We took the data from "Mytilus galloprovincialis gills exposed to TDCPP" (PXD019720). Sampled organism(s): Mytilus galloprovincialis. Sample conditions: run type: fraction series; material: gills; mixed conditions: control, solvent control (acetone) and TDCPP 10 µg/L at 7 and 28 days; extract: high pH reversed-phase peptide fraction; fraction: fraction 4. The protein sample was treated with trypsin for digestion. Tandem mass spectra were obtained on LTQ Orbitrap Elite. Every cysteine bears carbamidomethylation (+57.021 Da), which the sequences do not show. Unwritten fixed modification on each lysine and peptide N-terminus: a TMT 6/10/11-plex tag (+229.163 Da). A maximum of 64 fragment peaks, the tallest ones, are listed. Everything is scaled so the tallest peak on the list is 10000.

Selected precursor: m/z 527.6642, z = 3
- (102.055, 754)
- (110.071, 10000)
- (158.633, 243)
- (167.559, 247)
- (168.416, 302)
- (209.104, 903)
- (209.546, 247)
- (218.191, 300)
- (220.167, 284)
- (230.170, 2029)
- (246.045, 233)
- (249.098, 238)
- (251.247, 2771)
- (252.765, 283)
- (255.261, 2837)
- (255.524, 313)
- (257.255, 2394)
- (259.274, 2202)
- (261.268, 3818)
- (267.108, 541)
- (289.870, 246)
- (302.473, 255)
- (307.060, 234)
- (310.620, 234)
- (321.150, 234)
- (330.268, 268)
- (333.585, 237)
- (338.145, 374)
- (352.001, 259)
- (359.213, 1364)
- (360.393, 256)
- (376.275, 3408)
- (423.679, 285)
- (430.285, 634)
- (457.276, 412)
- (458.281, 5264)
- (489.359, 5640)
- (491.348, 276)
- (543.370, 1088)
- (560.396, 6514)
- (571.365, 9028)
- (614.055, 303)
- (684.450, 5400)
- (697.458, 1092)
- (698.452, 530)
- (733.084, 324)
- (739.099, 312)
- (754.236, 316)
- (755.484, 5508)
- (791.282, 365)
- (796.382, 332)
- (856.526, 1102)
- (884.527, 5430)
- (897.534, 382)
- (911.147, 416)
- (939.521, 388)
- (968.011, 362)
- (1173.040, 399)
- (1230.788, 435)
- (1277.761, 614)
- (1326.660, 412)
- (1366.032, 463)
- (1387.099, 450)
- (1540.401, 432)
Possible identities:
1. EVIIAEHALK [0.99]
Mass error: +0.3 ppm
Matched intensity: 70%
Backbone bonds with an ion: 9 of 9
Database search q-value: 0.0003
From protein: TNF receptor-associated factor 2 (MGAL_10B080022, A0A8B6E7Q3)
Observed mass: 1579.971 Da
Residues whose order the peaks leave open: none
Identified fragments:
110.071: immonium H
571.365: b3
560.396: y3
489.359: y2
755.484: b5
884.527: b6
684.450: b4
458.281: b2
376.275: y1
230.170: cleaved tag
359.213: b1
697.458: y4
543.370: a3
209.104: HA internal
102.055: immonium E
430.285: a2
267.108: EH internal
897.534: y6
338.145: AEH internal
249.098: EH-18 internal